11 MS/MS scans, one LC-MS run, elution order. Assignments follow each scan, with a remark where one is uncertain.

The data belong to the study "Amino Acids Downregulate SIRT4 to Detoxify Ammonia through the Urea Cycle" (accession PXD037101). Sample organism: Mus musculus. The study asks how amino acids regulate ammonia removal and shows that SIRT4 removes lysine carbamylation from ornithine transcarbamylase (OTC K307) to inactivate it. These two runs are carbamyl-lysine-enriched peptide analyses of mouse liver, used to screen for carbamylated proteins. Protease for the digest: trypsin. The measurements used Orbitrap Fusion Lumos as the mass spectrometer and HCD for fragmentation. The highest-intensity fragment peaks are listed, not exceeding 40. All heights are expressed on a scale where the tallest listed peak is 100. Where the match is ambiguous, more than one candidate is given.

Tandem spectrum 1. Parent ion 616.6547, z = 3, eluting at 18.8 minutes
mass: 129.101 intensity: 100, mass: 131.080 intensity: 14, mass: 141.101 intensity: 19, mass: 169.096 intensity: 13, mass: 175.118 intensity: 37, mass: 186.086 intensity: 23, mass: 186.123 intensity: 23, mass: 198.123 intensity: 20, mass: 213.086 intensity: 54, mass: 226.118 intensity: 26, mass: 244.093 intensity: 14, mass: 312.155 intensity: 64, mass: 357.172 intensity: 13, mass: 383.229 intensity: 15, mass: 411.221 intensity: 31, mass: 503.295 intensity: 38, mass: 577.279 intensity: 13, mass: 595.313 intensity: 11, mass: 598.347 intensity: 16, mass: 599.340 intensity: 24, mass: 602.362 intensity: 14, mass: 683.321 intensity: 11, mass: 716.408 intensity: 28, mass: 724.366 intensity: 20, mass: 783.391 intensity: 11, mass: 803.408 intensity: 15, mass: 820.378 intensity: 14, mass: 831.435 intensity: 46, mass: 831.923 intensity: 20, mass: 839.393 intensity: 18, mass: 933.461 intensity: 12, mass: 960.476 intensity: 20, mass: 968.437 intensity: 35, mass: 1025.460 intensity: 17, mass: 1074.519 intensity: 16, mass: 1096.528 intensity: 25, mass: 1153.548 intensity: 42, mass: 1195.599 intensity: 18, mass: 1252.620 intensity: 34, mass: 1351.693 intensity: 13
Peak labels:
ion	m/z
int PDV	312.155
y8	1153.548
y1	175.118
y7	968.437
y9	1252.620
int PDVV	411.221
b2	186.123
y13++	831.923
y5	724.366
y6	839.393
y8++	577.279
y10	1351.693
b2-NH3	169.096
y12++	783.391
y4	595.313
b12-NH3++	683.321
Sequence: GKPDVVVK[Carbamidomethyl]EDEEYKR [likely, 75%]
Observed mass: 1846.942 Da

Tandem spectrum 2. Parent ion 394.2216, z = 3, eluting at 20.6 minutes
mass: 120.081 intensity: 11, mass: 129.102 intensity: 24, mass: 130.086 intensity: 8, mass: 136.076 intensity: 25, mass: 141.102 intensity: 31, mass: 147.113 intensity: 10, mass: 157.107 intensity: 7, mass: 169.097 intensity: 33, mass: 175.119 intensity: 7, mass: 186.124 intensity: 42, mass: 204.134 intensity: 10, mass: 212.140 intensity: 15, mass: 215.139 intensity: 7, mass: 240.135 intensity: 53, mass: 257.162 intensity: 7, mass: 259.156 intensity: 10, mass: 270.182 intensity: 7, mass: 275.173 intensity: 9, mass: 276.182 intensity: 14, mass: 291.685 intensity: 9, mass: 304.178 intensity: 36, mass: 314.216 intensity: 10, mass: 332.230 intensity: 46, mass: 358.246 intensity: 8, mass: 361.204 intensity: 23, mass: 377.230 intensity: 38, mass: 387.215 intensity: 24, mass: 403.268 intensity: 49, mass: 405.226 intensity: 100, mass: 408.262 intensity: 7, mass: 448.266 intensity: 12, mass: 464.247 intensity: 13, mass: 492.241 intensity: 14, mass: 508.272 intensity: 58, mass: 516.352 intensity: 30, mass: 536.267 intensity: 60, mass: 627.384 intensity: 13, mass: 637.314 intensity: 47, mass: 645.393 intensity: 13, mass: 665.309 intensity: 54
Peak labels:
ion	m/z
b3	405.226
b4	536.267
a4	508.272
b5	665.309
y3	403.268
a5	637.314
y2	332.230
a3	377.230
b2	304.178
y4	516.352
b3-H2O	387.215
y1-H2O	129.102
a2	276.182
y5-H2O	627.384
y5	645.393
F immonium	120.081
y1	147.113
y1-NH3	130.086
int AK[Carbamidomethyl]	257.162
Sequence: RFTMELAK[Carbamidomethyl]K [likely, 70%]
Observed mass: 1179.643 Da

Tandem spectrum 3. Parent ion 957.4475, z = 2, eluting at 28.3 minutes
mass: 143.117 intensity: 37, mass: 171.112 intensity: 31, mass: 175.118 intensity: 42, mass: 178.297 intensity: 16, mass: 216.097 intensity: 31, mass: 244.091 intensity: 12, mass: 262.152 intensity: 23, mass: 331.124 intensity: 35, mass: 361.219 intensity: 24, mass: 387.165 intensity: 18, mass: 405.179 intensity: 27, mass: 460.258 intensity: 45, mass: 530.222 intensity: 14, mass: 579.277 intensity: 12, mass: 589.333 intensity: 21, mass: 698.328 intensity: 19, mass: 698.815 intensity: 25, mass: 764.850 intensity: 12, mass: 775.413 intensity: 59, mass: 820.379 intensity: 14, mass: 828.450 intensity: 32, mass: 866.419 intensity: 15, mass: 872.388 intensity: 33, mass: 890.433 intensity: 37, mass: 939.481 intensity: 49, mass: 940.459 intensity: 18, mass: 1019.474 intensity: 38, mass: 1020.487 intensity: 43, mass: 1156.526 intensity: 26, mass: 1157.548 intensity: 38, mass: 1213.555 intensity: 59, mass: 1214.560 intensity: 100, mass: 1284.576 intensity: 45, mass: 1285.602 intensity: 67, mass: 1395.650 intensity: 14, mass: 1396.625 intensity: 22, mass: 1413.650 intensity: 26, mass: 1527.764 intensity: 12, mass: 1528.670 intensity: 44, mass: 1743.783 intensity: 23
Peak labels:
ion	m/z
y6	775.413
y10	1213.555
y11	1284.576
y13	1528.670
y8 iso1	1020.487
y1	175.118
y8	1019.474
a2	143.117
y7	890.433
int SQD	331.124
y15++	872.388
b2	171.112
int SQ	216.097
y12	1413.650
y9	1156.526
y12-NH3++	698.815
y3	361.219
y15	1743.783
y2	262.152
y12-NH3	1396.625
y5	589.333
y12-H2O++	698.328
int DWEV	530.222
y12-H2O	1395.650
y13++	764.850
int QD	244.091
Sequence: AVSQDQ[Deamidated]AGHEDWEVVSR [toss-up, 55%]; or AVSQDQAGHEDWEVVSR isolated at M+1 [long shot, 35%]
Observed mass: 1912.880 Da

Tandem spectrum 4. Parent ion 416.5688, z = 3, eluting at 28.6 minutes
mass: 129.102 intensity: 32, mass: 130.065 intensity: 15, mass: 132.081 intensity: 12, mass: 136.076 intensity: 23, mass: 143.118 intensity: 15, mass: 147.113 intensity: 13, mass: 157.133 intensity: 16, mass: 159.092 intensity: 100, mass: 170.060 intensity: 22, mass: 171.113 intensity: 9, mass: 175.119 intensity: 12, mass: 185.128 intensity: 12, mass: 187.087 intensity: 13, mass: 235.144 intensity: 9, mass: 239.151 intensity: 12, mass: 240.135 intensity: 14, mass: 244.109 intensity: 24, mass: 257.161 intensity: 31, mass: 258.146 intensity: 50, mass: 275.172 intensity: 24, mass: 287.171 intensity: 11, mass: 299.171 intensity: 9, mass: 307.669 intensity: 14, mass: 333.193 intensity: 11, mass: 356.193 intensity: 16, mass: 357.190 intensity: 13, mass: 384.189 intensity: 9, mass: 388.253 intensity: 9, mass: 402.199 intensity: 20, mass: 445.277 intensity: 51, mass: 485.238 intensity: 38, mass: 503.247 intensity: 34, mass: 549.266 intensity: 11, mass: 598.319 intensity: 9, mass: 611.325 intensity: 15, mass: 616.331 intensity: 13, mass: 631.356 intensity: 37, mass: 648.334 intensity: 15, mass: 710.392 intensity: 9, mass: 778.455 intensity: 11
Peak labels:
ion	m/z
W immonium	159.092
y4	445.277
y2-NH3	258.146
b5-H2O	485.238
y5	631.356
b5	503.247
y1-H2O	129.102
y2-H2O	257.161
int WG	244.109
y2	275.172
b4	402.199
int GI-CO	143.118
y5-NH3++	307.669
int LWG	357.190
b6	616.331
y1	147.113
b3	287.171
int GIQ	299.171
b6-H2O	598.319
b4-H2O	384.189
int GI	171.113
y3	388.253
Sequence: KSADTLWGIQK isolated at M+1 [very likely, 90%]
Matched intensity: 69%
Observed mass: 1246.685 Da (M+1 peak)

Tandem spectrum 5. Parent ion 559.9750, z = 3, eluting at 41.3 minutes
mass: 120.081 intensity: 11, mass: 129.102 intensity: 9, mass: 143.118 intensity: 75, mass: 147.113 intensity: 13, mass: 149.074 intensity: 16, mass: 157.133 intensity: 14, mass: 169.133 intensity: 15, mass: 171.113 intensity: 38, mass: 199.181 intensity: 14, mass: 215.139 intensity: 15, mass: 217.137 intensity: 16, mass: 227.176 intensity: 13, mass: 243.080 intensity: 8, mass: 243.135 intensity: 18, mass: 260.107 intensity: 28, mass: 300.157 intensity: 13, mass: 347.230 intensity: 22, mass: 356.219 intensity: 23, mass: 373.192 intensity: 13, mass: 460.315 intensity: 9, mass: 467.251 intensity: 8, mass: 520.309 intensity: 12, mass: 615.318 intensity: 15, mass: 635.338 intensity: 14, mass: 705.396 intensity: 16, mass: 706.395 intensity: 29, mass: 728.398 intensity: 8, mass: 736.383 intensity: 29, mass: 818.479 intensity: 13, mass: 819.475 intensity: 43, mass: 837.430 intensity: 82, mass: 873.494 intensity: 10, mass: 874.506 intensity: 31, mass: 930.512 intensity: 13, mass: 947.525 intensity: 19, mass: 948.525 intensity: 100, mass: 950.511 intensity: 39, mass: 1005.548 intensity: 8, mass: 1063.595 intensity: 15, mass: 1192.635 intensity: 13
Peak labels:
ion	m/z
y7	837.430
y8	950.511
y6	736.383
b2	260.107
int LLE	356.219
b5	615.318
y9	1063.595
y5	635.338
b3	373.192
y1	147.113
y10	1192.635
y4	520.309
y1-H2O	129.102
b6	728.398
b2-NH3	243.080
y8-NH3++	467.251
Sequence: MQLLEIITTDK[Carbamidomethyl]TSK [likely, 70%]
Observed mass: 1676.903 Da

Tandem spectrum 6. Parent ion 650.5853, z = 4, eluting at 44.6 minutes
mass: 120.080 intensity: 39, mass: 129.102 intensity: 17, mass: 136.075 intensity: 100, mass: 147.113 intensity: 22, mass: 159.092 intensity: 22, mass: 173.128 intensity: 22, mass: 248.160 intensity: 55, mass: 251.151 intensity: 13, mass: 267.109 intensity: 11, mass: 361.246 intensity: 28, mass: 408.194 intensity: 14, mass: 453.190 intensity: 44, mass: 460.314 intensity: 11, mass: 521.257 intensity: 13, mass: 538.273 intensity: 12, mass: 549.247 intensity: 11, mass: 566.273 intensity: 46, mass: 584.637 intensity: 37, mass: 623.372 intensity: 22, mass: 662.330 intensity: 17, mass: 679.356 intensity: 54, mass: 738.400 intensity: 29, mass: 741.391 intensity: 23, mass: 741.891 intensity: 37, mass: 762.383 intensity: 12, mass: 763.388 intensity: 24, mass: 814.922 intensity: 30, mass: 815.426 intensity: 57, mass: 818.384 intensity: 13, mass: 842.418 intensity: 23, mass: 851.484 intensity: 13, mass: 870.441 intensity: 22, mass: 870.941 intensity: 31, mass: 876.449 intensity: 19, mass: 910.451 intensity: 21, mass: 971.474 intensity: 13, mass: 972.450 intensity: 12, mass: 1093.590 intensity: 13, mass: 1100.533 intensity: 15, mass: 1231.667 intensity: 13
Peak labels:
ion	m/z
Y immonium	136.075
y14++ iso1	815.426
y2	248.160
b5	679.356
b4	566.273
b3	453.190
F immonium	120.080
y13++ iso1	741.891
y15-NH3++ iso1	870.941
y14++	814.922
y6	738.400
y3	361.246
b6	842.418
y13++	741.391
W immonium	159.092
y15-NH3++	870.441
y1	147.113
y5	623.372
y1-H2O	129.102
b8-NH3	1100.533
y7	851.484
int HL	251.151
a4	538.273
int EH	267.109
y4	460.314
Sequence: WEHLIYQFGGHHELIDYVITK isolated at M+1 [near certain, 98%]
Matched intensity: 75%
Observed mass: 2598.312 Da (M+1 peak)

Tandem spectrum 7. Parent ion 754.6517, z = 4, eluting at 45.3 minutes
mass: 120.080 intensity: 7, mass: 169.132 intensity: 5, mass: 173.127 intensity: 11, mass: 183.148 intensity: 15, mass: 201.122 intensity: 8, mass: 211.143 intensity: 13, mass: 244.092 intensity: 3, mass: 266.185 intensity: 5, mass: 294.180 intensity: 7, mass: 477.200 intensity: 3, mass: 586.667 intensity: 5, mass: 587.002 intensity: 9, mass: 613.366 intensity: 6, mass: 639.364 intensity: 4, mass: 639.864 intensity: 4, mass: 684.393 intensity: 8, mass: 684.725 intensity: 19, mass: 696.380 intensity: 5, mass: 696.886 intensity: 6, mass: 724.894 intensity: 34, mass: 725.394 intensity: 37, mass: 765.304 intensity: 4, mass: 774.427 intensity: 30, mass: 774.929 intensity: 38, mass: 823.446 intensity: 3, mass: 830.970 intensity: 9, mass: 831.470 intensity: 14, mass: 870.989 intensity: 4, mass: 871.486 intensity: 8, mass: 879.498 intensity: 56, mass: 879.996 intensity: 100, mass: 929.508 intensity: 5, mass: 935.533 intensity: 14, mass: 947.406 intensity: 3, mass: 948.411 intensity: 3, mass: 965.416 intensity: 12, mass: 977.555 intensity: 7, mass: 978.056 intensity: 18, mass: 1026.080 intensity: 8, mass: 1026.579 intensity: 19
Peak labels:
ion	m/z
y15++ iso1	879.996
y15++	879.498
y13++ iso1	774.929
y12++ iso1	725.394
y12++	724.894
y13++	774.427
y18++ iso1	1026.579
y18+++ iso1	684.725
int PL-CO	183.148
y8	935.533
y14++ iso1	831.470
int PL	211.143
b9	965.416
a2	173.127
y15+++ iso1	587.002
y14++	830.970
y18+++	684.393
y18++	1026.080
b2	201.122
y15-NH3++ iso1	871.486
y17++	977.555
F immonium	120.080
int PPV	294.180
y11++ iso1	696.886
y15+++	586.667
y11++	696.380
y15-NH3++	870.989
y10++ iso1	639.864
y10++	639.364
b9-H2O iso1	948.411
b9-H2O	947.406
int EN	244.092
Sequence: SLFSSAENEPPVPLVGNWRPPQPVK[Carbamidomethyl]GR [long shot, 35%]
Observed mass: 3014.578 Da

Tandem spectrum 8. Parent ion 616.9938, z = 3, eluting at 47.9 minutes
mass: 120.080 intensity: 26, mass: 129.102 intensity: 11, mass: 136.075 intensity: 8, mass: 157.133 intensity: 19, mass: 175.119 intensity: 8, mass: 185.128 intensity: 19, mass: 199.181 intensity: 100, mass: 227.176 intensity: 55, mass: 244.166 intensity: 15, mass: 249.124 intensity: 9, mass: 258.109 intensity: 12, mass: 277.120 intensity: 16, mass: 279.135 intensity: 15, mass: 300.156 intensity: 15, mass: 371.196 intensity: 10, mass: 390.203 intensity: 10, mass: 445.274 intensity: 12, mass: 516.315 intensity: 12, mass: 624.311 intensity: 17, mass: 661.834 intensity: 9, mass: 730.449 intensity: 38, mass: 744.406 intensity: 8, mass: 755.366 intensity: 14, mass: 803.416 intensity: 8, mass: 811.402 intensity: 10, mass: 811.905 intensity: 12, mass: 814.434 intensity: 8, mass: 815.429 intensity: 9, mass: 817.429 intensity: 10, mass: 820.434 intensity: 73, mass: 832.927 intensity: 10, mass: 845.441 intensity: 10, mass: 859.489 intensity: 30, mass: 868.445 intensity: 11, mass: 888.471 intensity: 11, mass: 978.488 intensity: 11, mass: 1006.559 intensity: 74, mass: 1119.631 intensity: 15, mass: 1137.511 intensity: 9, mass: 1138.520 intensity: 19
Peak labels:
ion	m/z
y8	820.434
F immonium	120.080
a2	157.133
b2	185.128
y6	624.311
y16++	868.445
y15++	832.927
y1	175.119
Sequence: LAMQEVMILPVGASSFR [toss-up, 40%]
Observed mass: 1847.960 Da

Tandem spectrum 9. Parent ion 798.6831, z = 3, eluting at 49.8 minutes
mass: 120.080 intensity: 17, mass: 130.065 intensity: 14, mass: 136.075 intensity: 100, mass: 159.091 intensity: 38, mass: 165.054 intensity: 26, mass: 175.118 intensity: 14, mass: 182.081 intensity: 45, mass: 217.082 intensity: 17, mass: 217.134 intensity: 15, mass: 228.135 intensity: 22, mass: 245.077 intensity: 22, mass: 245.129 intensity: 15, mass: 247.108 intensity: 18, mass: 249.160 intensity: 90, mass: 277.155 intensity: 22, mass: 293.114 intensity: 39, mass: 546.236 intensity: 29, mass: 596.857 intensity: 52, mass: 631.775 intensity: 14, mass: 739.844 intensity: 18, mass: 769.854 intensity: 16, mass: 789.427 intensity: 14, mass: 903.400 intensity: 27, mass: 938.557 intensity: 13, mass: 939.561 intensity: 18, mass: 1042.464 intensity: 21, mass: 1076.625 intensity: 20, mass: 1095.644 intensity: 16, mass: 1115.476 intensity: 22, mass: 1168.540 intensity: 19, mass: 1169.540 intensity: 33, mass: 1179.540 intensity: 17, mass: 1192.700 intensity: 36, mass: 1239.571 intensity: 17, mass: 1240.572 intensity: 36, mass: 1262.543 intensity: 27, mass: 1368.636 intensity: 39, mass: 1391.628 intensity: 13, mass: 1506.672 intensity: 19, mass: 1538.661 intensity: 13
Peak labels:
ion	m/z
Y immonium	136.075
a2	249.160
y1	182.081
y2-H2O	293.114
W immonium	159.091
int PFWD	546.236
b2	277.155
int DE	245.077
b9	1042.464
F immonium	120.080
int DE-CO	217.082
b10	1179.540
b13++	769.854
int FP-CO	217.134
int FP	245.129
b13	1538.661
b12	1391.628
Sequence: YISGSSFK[Carbamidomethyl]DHPDFPFWDEY [long shot, 30%]
Observed mass: 2393.027 Da

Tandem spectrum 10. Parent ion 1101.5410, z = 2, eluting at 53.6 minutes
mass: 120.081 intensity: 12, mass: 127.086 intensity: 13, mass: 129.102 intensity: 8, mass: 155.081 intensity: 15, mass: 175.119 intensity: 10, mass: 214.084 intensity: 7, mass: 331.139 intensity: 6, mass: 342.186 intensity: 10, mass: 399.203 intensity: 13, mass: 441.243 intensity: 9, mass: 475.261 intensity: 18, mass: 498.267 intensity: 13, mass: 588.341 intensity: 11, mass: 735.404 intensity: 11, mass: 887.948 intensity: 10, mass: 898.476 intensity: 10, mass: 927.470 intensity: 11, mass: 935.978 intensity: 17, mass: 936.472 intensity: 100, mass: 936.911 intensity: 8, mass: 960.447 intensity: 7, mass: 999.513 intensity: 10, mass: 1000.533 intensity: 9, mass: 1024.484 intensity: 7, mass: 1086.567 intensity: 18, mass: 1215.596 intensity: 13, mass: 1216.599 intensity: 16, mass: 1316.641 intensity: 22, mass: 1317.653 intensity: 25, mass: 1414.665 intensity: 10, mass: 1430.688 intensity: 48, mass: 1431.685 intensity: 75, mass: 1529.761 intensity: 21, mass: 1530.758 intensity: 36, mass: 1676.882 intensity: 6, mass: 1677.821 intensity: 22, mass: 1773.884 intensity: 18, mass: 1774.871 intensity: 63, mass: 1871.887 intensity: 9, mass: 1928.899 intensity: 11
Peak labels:
ion	m/z
y16++ iso1	936.472
y12 iso1	1431.685
y12	1430.688
y13 iso1	1530.758
y11 iso1	1317.653
y11	1316.641
y13	1529.761
y4	475.261
y15	1773.884
y9	1086.567
y16++	935.978
y10 iso1	1216.599
int GPPF	399.203
y10	1215.596
F immonium	120.081
y5	588.341
y16-NH3++	927.470
y6	735.404
y1	175.119
y8	999.513
y7	898.476
b3	331.139
Sequence: SWGPPFVNTESTYFLSVNR isolated at M+1 [very likely, 95%]
Matched intensity: 69%
Observed mass: 2201.067 Da (M+1 peak)

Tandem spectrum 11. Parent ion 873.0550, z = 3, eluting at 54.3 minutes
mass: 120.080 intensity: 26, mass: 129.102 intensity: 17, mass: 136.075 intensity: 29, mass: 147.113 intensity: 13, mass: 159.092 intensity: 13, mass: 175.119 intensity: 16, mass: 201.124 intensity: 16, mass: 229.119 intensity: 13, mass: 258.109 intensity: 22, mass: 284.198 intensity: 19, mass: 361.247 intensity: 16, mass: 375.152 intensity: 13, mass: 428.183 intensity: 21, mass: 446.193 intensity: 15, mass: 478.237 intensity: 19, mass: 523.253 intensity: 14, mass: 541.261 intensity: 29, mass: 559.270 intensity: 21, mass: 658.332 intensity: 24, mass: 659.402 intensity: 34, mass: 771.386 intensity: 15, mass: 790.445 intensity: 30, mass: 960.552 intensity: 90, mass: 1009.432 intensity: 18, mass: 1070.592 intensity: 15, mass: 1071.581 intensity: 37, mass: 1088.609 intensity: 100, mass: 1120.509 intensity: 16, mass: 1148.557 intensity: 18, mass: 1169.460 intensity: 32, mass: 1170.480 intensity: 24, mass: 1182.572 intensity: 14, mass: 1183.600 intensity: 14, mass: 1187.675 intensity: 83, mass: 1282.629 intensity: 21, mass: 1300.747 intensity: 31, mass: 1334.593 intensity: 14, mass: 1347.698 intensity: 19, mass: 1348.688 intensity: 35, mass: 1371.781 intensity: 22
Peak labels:
ion	m/z
y9	1169.460
Y immonium	136.075
y4	478.237
y8	1009.432
y1-H2O	129.102
b10	1120.509
b7	771.386
b12	1334.593
W immonium	159.092
y1	147.113
Sequence: DEN[Deamidated]GKLIYDAVDIC[Carbamidomethyl]DTWEAMEK isolated at M+1 [likely, 65%]
Observed mass: 2616.143 Da (M+1 peak)